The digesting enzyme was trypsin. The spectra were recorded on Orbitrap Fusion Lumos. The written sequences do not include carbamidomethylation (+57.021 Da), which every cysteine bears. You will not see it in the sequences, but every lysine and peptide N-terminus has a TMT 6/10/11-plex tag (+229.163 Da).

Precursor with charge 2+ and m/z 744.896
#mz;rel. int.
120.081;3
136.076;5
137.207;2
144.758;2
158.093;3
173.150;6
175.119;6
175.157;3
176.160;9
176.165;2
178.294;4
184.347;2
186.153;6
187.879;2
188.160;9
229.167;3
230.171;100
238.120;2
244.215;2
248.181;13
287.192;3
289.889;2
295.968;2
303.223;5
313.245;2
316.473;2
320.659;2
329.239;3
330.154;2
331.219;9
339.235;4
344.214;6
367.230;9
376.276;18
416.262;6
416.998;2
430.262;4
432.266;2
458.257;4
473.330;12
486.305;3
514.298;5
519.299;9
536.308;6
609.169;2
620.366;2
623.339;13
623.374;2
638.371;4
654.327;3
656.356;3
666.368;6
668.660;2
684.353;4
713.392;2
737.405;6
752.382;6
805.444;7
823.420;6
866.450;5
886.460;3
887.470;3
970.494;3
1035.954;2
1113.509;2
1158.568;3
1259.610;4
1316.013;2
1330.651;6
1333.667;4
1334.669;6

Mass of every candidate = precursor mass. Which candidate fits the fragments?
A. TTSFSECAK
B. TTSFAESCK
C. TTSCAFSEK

Candidate B. The matched b and y ions number 9 for A, 14 for B and 7 for C.

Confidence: 99%
Fragment assignments:
imm. F	120.081
intact tag	230.171
a1+	303.223
b1+	331.219
y1+	376.276
b2+	432.266
b3+	519.299
y2+	536.308
y3+	623.339
a4+	638.371
b4+	666.368
b5+	737.405
y4+	752.382
y5+	823.420
b6+	866.450
y6+	970.494
b8+	1113.509
y8+	1158.568